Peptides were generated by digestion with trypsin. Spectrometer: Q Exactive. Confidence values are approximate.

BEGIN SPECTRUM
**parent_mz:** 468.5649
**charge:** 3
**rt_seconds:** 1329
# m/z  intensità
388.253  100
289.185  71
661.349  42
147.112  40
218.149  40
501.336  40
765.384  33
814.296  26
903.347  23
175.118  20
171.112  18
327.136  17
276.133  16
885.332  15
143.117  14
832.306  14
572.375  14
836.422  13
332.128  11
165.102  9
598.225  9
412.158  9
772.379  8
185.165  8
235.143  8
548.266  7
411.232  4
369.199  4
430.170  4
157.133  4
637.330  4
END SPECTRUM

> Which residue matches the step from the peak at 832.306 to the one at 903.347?
They sit 71.041 apart, and that matches alanine (A) (residue mass 71.037).

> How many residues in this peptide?
The peptide is 13 residues long.

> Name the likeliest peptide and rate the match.
1. EYHGETDALVAAK - very strong, 99%

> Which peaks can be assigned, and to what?
147.112 y1 +K, 218.149 y2 +A, 289.185 y3 +A, 388.253 y4 +V, 501.336 y5 +L, 572.375 y6 +A, 430.170 b3 +EYH, 832.306 b7, 903.347 b8 +A, 412.158 b3-H2O, 598.225 b5-H2O, 814.296 b7-H2O, 885.332 b8-H2O, 143.117 internal VA-CO, 171.112 internal VA